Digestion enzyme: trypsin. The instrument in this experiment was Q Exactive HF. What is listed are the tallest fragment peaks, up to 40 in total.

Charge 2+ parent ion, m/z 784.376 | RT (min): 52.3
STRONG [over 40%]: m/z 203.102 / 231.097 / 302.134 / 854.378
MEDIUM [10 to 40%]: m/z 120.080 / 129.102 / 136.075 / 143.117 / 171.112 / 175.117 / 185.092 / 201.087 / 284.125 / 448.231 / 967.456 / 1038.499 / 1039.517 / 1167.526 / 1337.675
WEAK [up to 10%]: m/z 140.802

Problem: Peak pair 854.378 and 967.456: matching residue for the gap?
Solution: Gap 113.078: leucine or isoleucine (L/I), residue mass 113.084.

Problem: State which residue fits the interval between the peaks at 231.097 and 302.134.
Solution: The residue mass of alanine (A) is 71.037, which matches the gap of 71.037.

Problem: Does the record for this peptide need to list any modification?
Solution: Negative.

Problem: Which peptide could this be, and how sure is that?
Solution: TEAVEALYQDMAAR (confidence 99%)

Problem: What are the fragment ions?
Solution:
m/z 136.075: Imm-Y
m/z 143.117: internal AV-28
m/z 171.112: internal AV
m/z 175.117: y1
m/z 201.087: internal EA
m/z 203.102: a2
m/z 231.097: b2
m/z 284.125: b3-18
m/z 302.134: b3
m/z 448.231: y4
m/z 854.378: y7
m/z 967.456: y8
m/z 1038.499: y9
m/z 1167.526: y10
m/z 1337.675: y12

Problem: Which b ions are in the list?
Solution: b2 and b3.

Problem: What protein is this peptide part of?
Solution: 60S ribosomal protein L20 (An01g03580, A0AAJ6QA93, Aspergillus niger), residues 126 to 139; number of other genes with the same peptide: 6.

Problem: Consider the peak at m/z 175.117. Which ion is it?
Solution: m/z 175.117 is identified as y1, representing the last residue (R), charge 1+.

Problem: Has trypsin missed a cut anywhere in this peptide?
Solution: No, none.